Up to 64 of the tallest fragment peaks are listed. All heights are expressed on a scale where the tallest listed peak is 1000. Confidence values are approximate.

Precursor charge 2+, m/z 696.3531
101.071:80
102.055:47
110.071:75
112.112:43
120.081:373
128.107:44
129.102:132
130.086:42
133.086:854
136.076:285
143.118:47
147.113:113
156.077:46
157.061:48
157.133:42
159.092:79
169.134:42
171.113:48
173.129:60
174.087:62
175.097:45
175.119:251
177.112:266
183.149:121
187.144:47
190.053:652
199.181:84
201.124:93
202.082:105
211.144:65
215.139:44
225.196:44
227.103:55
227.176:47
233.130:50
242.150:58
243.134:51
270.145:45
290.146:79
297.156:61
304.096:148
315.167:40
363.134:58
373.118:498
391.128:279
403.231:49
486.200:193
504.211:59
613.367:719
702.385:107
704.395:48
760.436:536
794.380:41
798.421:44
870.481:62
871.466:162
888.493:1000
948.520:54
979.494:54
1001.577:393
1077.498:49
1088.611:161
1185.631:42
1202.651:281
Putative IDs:
- (+42.01)-M(+15.99)NSIQFPLLDR, 0.99
Modified residues: acetylation on the N-terminus and oxidation on M1; Chemical formula: C61H98N16O19S; Calculated mass: 1390.6915 Da; Explained intensity: 69%; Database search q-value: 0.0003; Observed mass: 1390.692 Da; Order taken from the database: P7-L8
Identified fragments: 888.493: y7; 613.367: y5; 190.053: b1; 760.436: y6; 373.118: b3-H2O; 1001.577: y8; 120.081: imm. F; 1202.651: y10; 391.128: b3; 175.119: y1; 486.200: b4-H2O; 871.466: y7-NH3; 1088.611: y9; 304.096: b2; 183.149: internal-PL-CO; 202.082: internal-NS; 201.124: internal-SI; 199.181: internal-LL-CO; 101.071: imm. Q; 290.146: y2; 211.144: internal-PL; 174.087: internal-NS-CO; 870.481: y7-H2O; 297.156: internal-NSI-H2O; 173.129: internal-SI-CO; 504.211: b4; 242.150: internal-IQ; 363.134: a3; 403.231: y3; 227.176: internal-LL; 1185.631: y10-NH3; 315.167: internal-NSI

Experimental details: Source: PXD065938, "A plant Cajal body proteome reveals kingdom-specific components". Sample from Nicotiana benthamiana. Recorded for this sample: material: leaf nuclear fractions and isolated Cajal bodies; extract: fluorescence-activated sorted nuclei and particles, crosslink reversed; method: label-free, Orbitrap Exploris 480, top20 HCD; pooled peak list. The peptides result from digestion with trypsin. Fragment m/z values are singly charged equivalents where a charge could be assigned, and as recorded otherwise.